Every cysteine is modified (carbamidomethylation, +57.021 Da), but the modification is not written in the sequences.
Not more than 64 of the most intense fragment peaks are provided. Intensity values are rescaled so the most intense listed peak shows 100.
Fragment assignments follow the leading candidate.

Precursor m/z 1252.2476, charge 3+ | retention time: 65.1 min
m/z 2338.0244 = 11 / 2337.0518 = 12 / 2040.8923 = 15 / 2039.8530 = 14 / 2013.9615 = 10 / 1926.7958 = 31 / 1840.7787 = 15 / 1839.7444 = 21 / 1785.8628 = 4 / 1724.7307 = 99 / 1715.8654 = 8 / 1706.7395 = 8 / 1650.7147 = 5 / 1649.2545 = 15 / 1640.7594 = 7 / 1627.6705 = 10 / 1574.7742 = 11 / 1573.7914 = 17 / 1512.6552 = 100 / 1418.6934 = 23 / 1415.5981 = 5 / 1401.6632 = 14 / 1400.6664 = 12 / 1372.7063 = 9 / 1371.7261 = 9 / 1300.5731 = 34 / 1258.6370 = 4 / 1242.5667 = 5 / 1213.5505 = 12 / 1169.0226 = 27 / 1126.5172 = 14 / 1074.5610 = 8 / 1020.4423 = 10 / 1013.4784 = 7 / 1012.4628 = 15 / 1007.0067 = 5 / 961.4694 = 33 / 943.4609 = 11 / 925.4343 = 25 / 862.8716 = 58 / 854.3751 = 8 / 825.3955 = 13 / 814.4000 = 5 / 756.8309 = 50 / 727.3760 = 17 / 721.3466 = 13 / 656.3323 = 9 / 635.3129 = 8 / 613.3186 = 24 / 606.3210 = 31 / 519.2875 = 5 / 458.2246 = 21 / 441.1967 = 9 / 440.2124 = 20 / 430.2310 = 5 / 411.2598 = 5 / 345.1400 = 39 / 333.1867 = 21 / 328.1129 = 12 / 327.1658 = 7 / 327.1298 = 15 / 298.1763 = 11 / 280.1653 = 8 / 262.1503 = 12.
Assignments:
1512.6552 → y15
1724.7307 → y17
862.8716 → y17^2+
756.8309 → y15^2+
345.1400 → b3
1300.5731 → y13
606.3210 → y6
1926.7958 → y19
1169.0226 → y23^2+
925.4343 → y9
613.3186 → internal-PSILSD
1418.6934 → b12
458.2246 → b4
333.1867 → y3
1839.7444 → y18
440.2124 → b4-18
727.3760 → internal-PTQSK[+114.0429]A
1012.4628 → y10
327.1298 → b3-18
1649.2545 → y31^2+
2039.8530 → y20
1126.5172 → y11
1401.6632 → b12-17
721.3466 → y7
1213.5505 → y12
2337.0518 → y23
328.1129 → b3-17
1400.6664 → b12-18
262.1503 → y2
298.1763 → internal-PSI
1627.6705 → y16
1020.4423 → y20^2+
2013.9615 → b18-17
441.1967 → b4-17
656.3323 → b6
280.1653 → internal-PSI-18
854.3751 → b8-17
1715.8654 → b15
1706.7395 → y17-18
327.1658 → internal-PTQ
1640.7594 → y31-17^2+
1415.5981 → y14
519.2875 → y5
1007.0067 → b18-18^2+
430.2310 → a4
411.2598 → internal-PSIL
1242.5667 → y24^2+
Suggested sequence: QSELPTQSK[+114.0429]ASFPSILSDPDPDSSNSGFDSSVASR [high, 99%]
Modifications: a diglycine remnant of ubiquitin on K9
Explained intensity: 83%
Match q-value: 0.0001
Taxon: Mus musculus

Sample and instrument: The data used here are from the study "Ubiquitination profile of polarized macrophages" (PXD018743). Organism: Mus musculus. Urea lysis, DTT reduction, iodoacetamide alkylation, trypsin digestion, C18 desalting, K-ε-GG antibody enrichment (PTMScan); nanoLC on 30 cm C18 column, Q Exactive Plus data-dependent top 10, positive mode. The sample: material: macrophages; treatment: vehicle (PBS); extract: K-ε-GG ubiquitin remnant peptide enrichment. Proteolysis: trypsin. Precursor fragmentation: HCD.